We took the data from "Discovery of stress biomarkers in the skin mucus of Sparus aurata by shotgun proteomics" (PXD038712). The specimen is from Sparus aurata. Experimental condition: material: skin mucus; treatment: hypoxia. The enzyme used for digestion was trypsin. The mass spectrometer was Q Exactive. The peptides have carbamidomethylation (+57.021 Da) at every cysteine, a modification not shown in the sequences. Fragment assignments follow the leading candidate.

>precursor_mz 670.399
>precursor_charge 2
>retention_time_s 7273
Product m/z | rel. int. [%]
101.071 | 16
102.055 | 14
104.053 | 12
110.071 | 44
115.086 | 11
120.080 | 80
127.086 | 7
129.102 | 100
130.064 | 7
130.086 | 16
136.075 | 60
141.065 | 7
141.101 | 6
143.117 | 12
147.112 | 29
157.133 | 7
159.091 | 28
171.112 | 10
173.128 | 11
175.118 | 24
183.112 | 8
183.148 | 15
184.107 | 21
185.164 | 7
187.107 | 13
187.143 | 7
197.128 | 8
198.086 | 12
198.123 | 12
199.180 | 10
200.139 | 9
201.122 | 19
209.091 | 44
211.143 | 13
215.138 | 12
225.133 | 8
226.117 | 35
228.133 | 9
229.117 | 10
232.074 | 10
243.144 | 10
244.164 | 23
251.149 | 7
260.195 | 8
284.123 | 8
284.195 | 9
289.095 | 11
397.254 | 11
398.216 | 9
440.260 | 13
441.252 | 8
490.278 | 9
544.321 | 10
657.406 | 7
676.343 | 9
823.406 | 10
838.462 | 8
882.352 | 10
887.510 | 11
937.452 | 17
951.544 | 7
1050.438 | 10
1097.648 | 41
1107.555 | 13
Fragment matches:
* 147.112 = y1
* 260.195 = y2
* 397.254 = y3
* 544.321 = y4
* 657.406 = y5
* 887.510 = y7
* 1097.648 = y9
* 243.144 = b2
* 129.102 = y1-H2O
* 130.086 = y1-NH3
* 225.133 = b2-H2O
* 226.117 = b2-NH3
* 398.216 = int. IFH
* 441.252 = int. PLMV
* 104.053 = M immonium
* 110.071 = H immonium
* 120.080 = F immonium
Assignment: NKPLMVIFHLK (prob. 0.99)
Modified residues: none; Calculated mass: 1338.7846 Da; Matched intensity: 41%; Backbone bonds with an ion: 7 of 10; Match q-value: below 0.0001; Order not fixed by the main ion series: N1-K2, P3-L4, M5-V6